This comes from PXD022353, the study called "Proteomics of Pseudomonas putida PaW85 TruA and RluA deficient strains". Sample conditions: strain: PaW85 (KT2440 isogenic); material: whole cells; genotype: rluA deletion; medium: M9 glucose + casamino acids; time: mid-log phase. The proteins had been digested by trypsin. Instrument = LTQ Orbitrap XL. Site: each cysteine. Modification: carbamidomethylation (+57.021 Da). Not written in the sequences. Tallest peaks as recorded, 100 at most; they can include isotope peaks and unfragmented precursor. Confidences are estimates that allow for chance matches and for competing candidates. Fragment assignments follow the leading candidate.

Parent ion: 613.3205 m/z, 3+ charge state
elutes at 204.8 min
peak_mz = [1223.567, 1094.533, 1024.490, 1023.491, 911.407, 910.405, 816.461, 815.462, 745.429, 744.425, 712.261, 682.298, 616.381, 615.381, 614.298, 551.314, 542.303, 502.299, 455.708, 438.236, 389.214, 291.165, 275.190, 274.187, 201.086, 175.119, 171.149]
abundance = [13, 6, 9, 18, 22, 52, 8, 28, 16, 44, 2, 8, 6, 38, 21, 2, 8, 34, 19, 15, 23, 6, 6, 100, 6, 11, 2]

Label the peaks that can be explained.
mz,ion
171.15,a2
175.12,y1
201.09,int AE
274.19,y2
275.19,y2 M+1
389.21,y3
455.71,b8++
502.30,y4
615.38,y5
616.38,y5 M+1
682.30,b6
744.43,y6
745.43,y6 M+1
815.46,y7
816.46,y7 M+1
910.41,b8
911.41,b8 M+1
1023.49,b9
1024.49,b9 M+1
1094.53,b10
1223.57,b11

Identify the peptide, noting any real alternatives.
VVEHGCIDLAELLDVR
Probability correct: 0.99

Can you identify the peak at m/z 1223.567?
m/z 1223.567, ion b11, the first 11 residues (VVEHGCIDLAE), charge 1+.

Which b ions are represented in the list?
b6, b8, b9, b10 and b11.